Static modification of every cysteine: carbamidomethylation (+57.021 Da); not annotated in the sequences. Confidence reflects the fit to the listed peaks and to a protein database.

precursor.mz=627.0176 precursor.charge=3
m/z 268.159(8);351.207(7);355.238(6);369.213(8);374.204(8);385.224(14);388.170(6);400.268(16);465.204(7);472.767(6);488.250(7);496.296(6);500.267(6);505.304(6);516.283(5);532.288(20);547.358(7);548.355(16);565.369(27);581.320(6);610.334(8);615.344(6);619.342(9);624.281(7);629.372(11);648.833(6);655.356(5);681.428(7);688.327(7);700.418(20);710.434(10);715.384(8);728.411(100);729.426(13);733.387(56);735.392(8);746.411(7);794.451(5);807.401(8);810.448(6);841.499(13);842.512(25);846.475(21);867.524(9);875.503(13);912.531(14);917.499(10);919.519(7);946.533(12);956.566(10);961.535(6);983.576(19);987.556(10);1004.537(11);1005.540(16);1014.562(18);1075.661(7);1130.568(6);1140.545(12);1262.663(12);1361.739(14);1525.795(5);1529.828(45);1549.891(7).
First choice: QILPLYFSALNNASISK
ID confidence: 99%
Close rivals: nothing close
Chemical formula: C87H139N21O25 | Monoisotopic mass: 1878.0251 Da | Bonds covered: 8 of 16 | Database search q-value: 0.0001 | Measured neutral mass: 1878.031 Da
Annotation:
m/z 268.159(8) <?>;351.207(7) <?>;355.238(6) <b3>;369.213(8) <?>;374.204(8) <?>;385.224(14) <?>;388.170(6) <?>;400.268(16) <?>;465.204(7) <?>;472.767(6) <?>;488.250(7) <?>;496.296(6) <?>;500.267(6) <?>;505.304(6) <y5>;516.283(5) <?>;532.288(20) <?>;547.358(7) <b5-H2O>;548.355(16) <b5-NH3>;565.369(27) <b5>;581.320(6) <?>;610.334(8) <?>;615.344(6) <?>;619.342(9) <y6>;624.281(7) <?>;629.372(11) <?>;648.833(6) <y12-H2O 2+>;655.356(5) <?>;681.428(7) <?>;688.327(7) <?>;700.418(20) <?>;710.434(10) <b6-H2O>;715.384(8) <y7-H2O>;728.411(100) <?>;729.426(13) <?>;733.387(56) <y7>;735.392(8) <?>;746.411(7) <?>;794.451(5) <?>;807.401(8) <?>;810.448(6) <y15-H2O 2+>;841.499(13) <?>;842.512(25) <?>;846.475(21) <y8>;867.524(9) <?>;875.503(13) <b7>;912.531(14) <?>;917.499(10) <y9>;919.519(7) <?>;946.533(12) <?>;956.566(10) <?>;961.535(6) <?>;983.576(19) <?>;987.556(10) <?>;1004.537(11) <y10>;1005.540(16) <?>;1014.562(18) <?>;1075.661(7) <?>;1130.568(6) <?>;1140.545(12) <?>;1262.663(12) <?>;1361.739(14) <?>;1525.795(5) <?>;1529.828(45) <?>;1549.891(7) <?>.

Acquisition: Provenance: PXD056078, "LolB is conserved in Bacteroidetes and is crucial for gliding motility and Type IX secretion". Source organism: Flavobacterium johnsoniae. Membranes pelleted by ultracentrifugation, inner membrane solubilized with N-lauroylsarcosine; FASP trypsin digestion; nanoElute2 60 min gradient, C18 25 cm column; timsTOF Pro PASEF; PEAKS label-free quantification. Digestion protease: trypsin. Spectrometer: timsTOF Pro.